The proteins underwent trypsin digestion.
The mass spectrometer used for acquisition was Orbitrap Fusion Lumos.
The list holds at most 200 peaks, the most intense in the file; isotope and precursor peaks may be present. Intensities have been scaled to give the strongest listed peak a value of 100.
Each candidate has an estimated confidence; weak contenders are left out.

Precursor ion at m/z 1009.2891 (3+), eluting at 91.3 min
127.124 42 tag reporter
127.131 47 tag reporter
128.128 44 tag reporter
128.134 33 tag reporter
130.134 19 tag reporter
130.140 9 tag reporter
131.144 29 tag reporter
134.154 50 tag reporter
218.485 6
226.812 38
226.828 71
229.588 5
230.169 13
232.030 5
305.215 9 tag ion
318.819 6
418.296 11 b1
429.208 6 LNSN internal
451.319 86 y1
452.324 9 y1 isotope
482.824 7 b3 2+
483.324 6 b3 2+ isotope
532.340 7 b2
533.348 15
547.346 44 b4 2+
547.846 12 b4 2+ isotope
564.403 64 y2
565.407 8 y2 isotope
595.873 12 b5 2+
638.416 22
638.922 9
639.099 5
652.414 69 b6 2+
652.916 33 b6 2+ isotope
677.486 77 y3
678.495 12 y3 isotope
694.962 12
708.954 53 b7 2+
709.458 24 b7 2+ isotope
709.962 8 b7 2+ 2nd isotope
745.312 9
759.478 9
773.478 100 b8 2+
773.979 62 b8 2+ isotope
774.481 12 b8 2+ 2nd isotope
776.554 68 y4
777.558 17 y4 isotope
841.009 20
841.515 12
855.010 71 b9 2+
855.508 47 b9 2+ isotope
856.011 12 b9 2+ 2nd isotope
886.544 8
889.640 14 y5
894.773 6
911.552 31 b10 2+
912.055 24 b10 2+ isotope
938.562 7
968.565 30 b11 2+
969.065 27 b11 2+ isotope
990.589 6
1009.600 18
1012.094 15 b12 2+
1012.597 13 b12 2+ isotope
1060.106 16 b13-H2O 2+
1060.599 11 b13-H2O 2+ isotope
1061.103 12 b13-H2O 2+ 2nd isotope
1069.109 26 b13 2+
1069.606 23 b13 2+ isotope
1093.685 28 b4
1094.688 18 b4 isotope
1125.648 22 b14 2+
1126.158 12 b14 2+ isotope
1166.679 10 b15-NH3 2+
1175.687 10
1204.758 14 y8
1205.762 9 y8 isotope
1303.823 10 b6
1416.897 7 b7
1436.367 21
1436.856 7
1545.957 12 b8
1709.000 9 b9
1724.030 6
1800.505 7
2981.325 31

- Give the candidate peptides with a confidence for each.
  [+304.2071]-LNK[+304.2071]EPIIEYLNSNIVLLK[+304.2071] (very high, 99%)

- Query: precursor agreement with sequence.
  The m/z should be 1009.2876 in theory, so the error is +1.5 ppm.

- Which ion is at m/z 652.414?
  Peak at m/z 652.414, assigned b6 2+: the first 6 residues (LNKEPI), charge 2+.

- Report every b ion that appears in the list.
  b1, b2, b3, b4, b5, b6, b7, b8, b9, b10, b11, b12, b13 and b14.